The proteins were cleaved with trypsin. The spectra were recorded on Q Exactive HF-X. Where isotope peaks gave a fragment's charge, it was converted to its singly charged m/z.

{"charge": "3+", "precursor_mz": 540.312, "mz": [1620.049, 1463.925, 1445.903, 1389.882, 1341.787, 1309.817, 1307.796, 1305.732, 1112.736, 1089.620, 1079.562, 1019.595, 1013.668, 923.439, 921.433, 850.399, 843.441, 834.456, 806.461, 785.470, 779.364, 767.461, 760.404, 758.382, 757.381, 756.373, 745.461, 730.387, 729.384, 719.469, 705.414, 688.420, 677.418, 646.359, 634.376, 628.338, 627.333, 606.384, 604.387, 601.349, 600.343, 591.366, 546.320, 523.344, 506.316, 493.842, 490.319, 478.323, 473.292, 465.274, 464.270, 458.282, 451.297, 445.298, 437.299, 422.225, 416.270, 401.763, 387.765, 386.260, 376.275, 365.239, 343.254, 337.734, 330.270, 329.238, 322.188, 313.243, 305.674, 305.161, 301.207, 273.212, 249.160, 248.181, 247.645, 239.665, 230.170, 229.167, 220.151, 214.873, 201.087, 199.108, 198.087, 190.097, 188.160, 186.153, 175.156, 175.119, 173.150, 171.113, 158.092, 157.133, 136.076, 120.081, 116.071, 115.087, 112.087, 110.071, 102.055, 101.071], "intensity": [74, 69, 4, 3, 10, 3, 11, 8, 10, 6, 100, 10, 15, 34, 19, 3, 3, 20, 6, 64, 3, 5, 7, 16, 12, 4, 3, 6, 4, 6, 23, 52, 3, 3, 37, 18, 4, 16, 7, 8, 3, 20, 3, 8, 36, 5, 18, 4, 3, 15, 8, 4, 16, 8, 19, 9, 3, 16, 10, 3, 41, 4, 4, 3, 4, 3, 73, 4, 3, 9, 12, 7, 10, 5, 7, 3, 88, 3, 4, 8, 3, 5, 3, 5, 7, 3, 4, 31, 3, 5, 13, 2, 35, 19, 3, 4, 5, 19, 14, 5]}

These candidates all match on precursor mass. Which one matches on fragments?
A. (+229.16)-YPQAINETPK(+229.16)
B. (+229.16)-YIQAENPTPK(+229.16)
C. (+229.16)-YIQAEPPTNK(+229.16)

Answer C: (+229.16)-YIQAEPPTNK(+229.16). Matching b and y ions: 1 for A, 6 for B and 9 for C.

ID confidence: 98%
Explained peaks:
376.275 → y1+
490.319 → y2+
591.366 → y3+
688.420 → y4+
785.470 → y5+
506.316 → b2+
634.376 → b3+
705.414 → b4+
834.456 → b5+
473.292 → y2-NH3+
767.461 → y5-H2O+
365.239 → a1+
478.323 → a2+
606.384 → a3+
677.418 → a4+
806.461 → a5+
101.071 → imm(Q)
102.055 → imm(E)
136.076 → imm(Y)
230.170 → tag ion